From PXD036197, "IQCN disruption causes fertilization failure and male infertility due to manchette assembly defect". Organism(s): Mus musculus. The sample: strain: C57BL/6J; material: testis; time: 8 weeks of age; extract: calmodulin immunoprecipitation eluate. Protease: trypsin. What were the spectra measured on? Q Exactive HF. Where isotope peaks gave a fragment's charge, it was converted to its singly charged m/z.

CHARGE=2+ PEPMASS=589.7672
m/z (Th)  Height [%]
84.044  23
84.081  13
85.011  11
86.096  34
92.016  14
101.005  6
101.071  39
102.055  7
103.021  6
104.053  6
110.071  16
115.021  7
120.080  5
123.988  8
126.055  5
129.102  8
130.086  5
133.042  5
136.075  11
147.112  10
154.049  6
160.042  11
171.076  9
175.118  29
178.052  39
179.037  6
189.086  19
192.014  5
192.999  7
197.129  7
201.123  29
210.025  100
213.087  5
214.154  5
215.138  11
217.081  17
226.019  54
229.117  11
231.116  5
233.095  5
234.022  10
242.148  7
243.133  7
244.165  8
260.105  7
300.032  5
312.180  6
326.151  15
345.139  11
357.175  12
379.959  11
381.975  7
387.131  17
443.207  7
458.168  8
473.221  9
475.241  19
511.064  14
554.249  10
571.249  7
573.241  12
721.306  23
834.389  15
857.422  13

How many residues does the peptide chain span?
9 residues long.

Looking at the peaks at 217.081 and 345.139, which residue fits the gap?
With a residue mass of 128.059, glutamine (Q) matches the gap of 128.058.

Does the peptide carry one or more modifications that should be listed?
Negative.

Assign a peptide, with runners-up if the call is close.
SEQLMDYHR
P(correct): 99%

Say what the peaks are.
- 84.044: Imm-E-H2O
- 86.096: Imm-L/I
- 101.071: Imm-Q
- 102.055: Imm-E
- 104.053: Imm-M
- 110.071: Imm-H
- 136.075: Imm-Y
- 175.118: y1
- 189.086: a2
- 217.081: b2
- 312.180: y2
- 345.139: b3
- 475.241: y3
- 571.249: b5-H2O
- 573.241: y4-NH3
- 721.306: y5
- 834.389: y6

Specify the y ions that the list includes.
y1, y2, y3, y5 and y6.